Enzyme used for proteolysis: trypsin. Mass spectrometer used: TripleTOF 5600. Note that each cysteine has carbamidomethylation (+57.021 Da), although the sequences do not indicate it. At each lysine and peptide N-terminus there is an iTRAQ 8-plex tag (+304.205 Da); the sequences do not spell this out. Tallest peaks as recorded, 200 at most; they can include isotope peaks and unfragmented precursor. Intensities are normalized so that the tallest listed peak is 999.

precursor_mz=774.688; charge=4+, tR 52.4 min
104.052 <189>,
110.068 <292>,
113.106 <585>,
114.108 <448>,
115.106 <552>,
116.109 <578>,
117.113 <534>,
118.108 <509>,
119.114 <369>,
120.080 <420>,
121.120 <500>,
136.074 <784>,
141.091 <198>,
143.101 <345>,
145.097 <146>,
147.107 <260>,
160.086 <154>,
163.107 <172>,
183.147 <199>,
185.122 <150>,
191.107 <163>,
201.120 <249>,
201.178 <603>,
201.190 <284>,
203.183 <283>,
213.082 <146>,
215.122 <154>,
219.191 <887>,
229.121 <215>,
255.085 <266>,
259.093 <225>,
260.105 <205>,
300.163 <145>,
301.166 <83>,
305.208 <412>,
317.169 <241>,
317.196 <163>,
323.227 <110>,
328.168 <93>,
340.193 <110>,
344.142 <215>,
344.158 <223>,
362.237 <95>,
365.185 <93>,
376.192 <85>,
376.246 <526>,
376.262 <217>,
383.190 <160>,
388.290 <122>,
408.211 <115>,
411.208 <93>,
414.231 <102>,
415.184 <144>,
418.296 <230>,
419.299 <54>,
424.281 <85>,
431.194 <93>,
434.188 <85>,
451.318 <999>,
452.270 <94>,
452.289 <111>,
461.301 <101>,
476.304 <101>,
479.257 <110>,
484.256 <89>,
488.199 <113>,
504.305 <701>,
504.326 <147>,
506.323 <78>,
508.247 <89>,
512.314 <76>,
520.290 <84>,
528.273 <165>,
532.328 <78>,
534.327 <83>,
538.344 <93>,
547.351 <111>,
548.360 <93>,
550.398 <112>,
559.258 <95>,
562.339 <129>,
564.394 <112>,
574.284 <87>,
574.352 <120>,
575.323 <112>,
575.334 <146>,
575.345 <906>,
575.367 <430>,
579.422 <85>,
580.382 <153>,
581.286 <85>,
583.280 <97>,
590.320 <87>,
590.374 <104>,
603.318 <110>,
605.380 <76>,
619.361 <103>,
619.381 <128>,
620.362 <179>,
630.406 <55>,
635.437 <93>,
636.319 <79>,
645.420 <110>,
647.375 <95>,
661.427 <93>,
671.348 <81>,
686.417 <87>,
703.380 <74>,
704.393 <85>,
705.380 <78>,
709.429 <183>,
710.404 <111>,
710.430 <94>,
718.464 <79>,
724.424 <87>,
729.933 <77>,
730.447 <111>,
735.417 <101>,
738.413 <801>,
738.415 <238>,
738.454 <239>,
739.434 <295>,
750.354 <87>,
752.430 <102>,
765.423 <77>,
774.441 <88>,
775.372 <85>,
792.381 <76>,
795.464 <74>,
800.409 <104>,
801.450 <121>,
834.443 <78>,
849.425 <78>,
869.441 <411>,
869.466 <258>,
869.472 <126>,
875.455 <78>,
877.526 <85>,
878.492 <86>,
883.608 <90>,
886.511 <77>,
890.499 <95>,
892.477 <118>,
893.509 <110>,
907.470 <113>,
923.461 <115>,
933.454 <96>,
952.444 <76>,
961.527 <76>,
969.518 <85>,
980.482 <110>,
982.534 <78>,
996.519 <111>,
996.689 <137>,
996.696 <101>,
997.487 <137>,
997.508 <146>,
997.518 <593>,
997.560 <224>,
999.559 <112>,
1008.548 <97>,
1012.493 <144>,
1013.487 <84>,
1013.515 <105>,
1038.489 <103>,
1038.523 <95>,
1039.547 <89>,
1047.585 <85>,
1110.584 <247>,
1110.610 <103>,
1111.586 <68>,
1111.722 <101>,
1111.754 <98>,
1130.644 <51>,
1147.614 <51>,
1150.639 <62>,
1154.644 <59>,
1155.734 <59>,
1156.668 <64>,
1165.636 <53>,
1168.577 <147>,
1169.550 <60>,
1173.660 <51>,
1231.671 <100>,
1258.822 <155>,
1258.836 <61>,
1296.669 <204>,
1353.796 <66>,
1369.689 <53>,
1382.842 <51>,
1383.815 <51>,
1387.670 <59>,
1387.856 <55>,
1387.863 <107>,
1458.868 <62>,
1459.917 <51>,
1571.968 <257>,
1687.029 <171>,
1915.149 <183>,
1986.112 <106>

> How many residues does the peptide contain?
19 residues in total.

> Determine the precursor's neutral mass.
From (m/z − 1.00728) × 4 we get 3094.723 Da.

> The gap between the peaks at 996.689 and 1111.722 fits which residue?
Observed difference: 115.033. Matching residue: aspartate (D). Residue mass: 115.027.

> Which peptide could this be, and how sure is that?
AQAYMQLADLDLAEFDIKK
Estimated probability: 99%
Other possibilities: none

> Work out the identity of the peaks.
451.318 = y1 | 575.345 = b3 | 738.413 = b4 | 136.074 = immonium Y | 504.305 = b2 | 113.106 = reporter ion | 116.109 = reporter ion | 115.106 = reporter ion | 117.113 = reporter ion | 376.246 = b1 | 118.108 = reporter ion | 121.120 = reporter ion | 114.108 = reporter ion | 869.441 = b5 | 119.114 = reporter ion | 1571.968 = y8 | 1110.584 = b7 | 1296.669 = b9 | 104.052 = immonium M | 1258.822 = y5 | 997.508 = b6 | 415.184 = internal-ADLD | 996.689 = y3 | 547.351 = a3 | 980.482 = b6-NH3 | 1387.863 = y6 | 1986.112 = y12 | 1111.722 = y4 | 476.304 = a2 | 883.608 = y2 | 969.518 = a6 | 729.933 = y7^2 | 1111.586 = b7 M+1 | 1458.868 = y7

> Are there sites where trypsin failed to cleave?
Count: 1. Location: after K18.

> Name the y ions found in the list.
y1, y2, y3, y4, y5, y6, y7, y8 and y12.

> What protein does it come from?
peptidylprolyl isomerase (Ahy_A04g019835, A0A445DGU8), residues 487 to 505.